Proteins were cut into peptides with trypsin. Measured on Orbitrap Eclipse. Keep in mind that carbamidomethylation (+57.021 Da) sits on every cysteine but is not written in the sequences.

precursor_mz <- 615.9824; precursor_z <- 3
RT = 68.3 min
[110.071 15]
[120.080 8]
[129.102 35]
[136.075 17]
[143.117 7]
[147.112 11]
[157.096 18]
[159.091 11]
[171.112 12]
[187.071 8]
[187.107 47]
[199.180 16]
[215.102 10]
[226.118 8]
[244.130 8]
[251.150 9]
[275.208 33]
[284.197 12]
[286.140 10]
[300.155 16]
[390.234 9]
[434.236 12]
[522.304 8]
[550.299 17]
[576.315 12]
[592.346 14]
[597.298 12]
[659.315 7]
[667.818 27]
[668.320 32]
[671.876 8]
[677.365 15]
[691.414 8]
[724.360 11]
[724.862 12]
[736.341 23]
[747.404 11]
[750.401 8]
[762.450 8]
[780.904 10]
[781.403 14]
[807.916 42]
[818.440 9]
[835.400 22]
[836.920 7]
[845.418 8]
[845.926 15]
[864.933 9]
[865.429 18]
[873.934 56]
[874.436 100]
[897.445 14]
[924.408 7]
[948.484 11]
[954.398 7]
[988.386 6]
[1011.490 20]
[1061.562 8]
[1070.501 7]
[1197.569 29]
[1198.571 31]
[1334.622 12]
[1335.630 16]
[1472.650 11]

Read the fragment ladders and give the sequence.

At charge 3+, a precursor m/z of 615.9824 gives a neutral mass of 1844.925 Da.

y ladder from the C-terminus, baseline water + proton = 19.018:
y1 147.112: +128.094 = K
y2 275.208: +128.096 = K
y3 390.234: +115.026 = D
y4 576.315: +186.081 = W
y5 677.365: +101.050 = T
y7 897.445: +220.080 = a gap that may be G + Y (this step gives no order)
y8 1011.490: +114.045 = N
y9 1197.569: +186.079 = W
y10 1334.622: +137.053 = H
Subtract the last y ion from the whole peptide (MH+): 511.31 = an unassigned stretch

In the b series, reading runs from the N-terminus and begins at a proton (1.007):
b ion 157.096: +156.089 = a gap that may be R, or G + V (this step gives no order)
b ion 286.140: +129.044 = E

Joining the ladders at b 286.140 and y 1334.622: 226.18 = possibly L/I + L/I

These steps get as far as <gap 156.089>E<gap 226.18>HWN<gap 220.080>TWDKK, leaving the gaps open.

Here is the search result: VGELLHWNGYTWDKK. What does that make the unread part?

- VG: calculated 156.090, observed 156.089
- LL: calculated 226.168, observed 226.18
- GY: calculated 220.085, observed 220.080
Peptide mass: 1844.921 Da (calculated).

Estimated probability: 99%
What each peak is: 147.112 = y1 | 275.208 = y2 | 390.234 = y3 | 576.315 = y4 | 677.365 = y5 | 897.445 = y7 | 1011.490 = y8 | 1197.569 = y9 | 1334.622 = y10 | 667.818 = y10++ | 724.360 = y11++ | 780.904 = y12++ | 845.418 = y13++ | 873.934 = y14++ | 157.096 = b2 | 286.140 = b3 | 187.107 = y3-NH3++ | 864.933 = y14-H2O++ | 865.429 = y14-NH3++ | 129.102 = a2 | 187.071 = int(GE) | 244.130 = int(DK) | 251.150 = int(LH) | 300.155 = int(GEL) | 110.071 = imm(H) | 136.075 = imm(Y) | 159.091 = imm(W) | 668.320 = y10++ 13C | 724.862 = y11++ 13C | 781.403 = y12++ 13C | 845.926 = y13++ 13C | 874.436 = y14++ 13C | 1198.571 = y9 13C | 1335.630 = y10 13C